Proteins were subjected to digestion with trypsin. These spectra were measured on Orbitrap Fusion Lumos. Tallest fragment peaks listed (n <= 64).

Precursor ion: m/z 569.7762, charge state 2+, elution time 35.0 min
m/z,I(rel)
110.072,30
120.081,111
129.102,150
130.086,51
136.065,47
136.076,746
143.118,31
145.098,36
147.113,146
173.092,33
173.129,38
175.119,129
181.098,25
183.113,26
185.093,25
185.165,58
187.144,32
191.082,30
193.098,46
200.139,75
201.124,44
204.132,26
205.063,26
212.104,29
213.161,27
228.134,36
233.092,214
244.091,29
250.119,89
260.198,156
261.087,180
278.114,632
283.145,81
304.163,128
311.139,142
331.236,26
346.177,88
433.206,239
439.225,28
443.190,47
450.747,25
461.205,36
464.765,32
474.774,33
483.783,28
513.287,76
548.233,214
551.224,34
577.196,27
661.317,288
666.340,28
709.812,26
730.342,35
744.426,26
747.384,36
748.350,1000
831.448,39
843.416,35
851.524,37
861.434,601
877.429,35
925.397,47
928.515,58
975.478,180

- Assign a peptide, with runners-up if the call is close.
  YNISIDEER
How sure: strong, 95%

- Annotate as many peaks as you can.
  175.119 -> y1, 304.163 -> y2, 433.206 -> y3, 548.233 -> y4, 661.317 -> y5, 748.350 -> y6, 861.434 -> y7, 975.478 -> y8, 278.114 -> b2, 730.342 -> y6-H2O, 843.416 -> y7-H2O, 261.087 -> b2-NH3, 461.205 -> b4-NH3, 250.119 -> a2, 173.129 -> internal IS-CO, 183.113 -> internal IS-H2O, 200.139 -> internal NI-CO, 201.124 -> internal IS, 228.134 -> internal NI, 136.076 -> imm. Y

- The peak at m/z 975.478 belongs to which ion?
  The peak at m/z 975.478 is assigned to y8, which represents the last 8 residues (NISIDEER), charge 1+.

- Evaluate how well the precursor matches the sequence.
  Theoretical m/z = 569.7724, thus error = +6.7 ppm.